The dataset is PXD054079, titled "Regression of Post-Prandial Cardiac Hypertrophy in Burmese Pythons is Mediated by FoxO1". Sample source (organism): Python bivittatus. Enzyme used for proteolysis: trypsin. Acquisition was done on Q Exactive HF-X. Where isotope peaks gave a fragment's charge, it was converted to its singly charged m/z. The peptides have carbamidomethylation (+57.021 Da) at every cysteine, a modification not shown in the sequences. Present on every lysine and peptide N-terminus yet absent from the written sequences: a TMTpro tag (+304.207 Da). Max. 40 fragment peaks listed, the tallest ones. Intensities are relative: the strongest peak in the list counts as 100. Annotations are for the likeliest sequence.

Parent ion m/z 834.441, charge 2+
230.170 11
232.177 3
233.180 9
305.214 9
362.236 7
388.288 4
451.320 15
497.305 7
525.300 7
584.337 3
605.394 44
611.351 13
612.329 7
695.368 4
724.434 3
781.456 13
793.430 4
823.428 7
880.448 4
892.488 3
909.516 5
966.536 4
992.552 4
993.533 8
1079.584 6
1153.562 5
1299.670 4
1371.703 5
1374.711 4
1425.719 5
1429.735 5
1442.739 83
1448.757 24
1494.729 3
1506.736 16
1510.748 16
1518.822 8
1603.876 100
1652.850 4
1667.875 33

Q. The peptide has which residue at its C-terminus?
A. The residue is lysine (K).

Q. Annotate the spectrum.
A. {"451.320": "y1 +K", "611.351": "y2 +C", "724.434": "y3 +L", "781.456": "y4 +G", "909.516": "y5 +Q", "362.236": "b1 +G", "525.300": "b2 +Y", "612.329": "b3 +S", "892.488": "y5-NH3", "992.552": "y6-CH4SO", "1079.584": "y7-CH4SO", "695.368": "b4-CH4SO", "823.428": "b5-CH4SO", "880.448": "b6-CH4SO", "993.533": "b7-CH4SO", "1153.562": "b8-CH4SO", "497.305": "a2", "584.337": "a3", "1667.875": "prec", "305.214": "cleaved tag"}

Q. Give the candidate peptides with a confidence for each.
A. GYSM[+15.9949]QGLCK
Chance of being right: 99%